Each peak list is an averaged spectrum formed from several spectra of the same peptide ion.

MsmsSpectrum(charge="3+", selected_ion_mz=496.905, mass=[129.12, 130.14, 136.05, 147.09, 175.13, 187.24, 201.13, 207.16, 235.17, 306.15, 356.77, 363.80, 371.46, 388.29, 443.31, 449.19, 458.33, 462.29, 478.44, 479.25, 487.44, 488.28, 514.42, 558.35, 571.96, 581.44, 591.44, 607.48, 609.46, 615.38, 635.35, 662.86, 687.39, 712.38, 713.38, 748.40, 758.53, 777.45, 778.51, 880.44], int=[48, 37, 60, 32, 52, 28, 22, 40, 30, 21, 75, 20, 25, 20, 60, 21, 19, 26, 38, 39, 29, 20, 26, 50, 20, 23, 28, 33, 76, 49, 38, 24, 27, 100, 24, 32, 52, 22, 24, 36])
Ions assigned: y1 = 175.13; y2 = 306.15; y6(2+) = 356.77; y3 = 443.31; b4-NH3 = 479.25; y4 = 558.35; b5-H2O = 591.44; b5 = 609.46; y5 = 615.38; y6 = 712.38; y6 isotope = 713.38; b7 = 777.45; y8 = 880.44
Suggested sequence: HTEQLPAPGDHMR
Confidence: high
Not ruled out: -
Modified residues: none | Elemental formula: C62H97N21O20S | Calculated monoisotopic mass: 1487.6939 Da | Explained intensity: 44% | Backbone bonds with an ion: 7 of 12 | Order taken from the database: H1-L5, P6-A7

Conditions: Organism of origin: Zea mays. Fragment ions were generated by HCD. Fragment tolerance: 0.5 m/z.